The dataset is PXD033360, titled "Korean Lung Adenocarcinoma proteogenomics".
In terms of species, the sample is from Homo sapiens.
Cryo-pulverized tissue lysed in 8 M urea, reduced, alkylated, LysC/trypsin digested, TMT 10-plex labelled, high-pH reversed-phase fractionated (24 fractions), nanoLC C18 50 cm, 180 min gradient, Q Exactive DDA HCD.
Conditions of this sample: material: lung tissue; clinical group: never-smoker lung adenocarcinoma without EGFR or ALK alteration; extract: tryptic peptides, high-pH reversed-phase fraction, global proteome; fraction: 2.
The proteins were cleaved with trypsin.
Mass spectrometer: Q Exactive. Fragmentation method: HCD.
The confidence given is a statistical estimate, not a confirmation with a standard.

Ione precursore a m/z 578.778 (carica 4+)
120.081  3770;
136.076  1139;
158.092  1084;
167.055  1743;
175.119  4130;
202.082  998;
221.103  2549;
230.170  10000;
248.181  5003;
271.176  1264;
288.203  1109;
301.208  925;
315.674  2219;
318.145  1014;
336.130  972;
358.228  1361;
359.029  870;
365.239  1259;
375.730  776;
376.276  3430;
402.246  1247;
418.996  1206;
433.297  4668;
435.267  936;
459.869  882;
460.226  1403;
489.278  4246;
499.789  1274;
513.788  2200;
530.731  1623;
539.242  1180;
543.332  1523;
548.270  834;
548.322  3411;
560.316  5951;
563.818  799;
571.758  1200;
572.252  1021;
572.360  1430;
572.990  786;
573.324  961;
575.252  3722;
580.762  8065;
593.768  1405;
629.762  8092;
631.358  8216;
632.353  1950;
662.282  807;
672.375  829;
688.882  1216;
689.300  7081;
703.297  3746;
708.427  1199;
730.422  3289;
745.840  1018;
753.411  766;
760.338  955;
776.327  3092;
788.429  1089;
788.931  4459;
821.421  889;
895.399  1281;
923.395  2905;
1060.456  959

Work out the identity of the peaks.
175.12 (y1); 288.20 (y2); 402.25 (y3); 489.28 (y4); 560.32 (y5); 631.36 (y6); 730.42 (y7); 460.23 (b2); 575.25 (b3); 662.28 (b4); 776.33 (b5); 923.40 (b6); 1060.46 (b7); 530.73 (b7++); 158.09 (y1-NH3); 271.18 (y2-NH3); 895.40 (a6); 120.08 (imm. F); 230.17 (cleaved tag)

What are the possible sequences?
{"(tmt)-DDDSNFHM(ox)DFIVAASNLR": 0.99}

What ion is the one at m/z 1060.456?
That's b7 at m/z 1060.456, in other words the first 7 residues (DDDSNFH), charge 1+.

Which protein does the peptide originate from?
Ubiquitin-like modifier-activating enzyme 1 (UBA1, P22314), residues 852 to 869.

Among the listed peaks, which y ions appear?
y1, y2, y3, y4, y5, y6 and y7.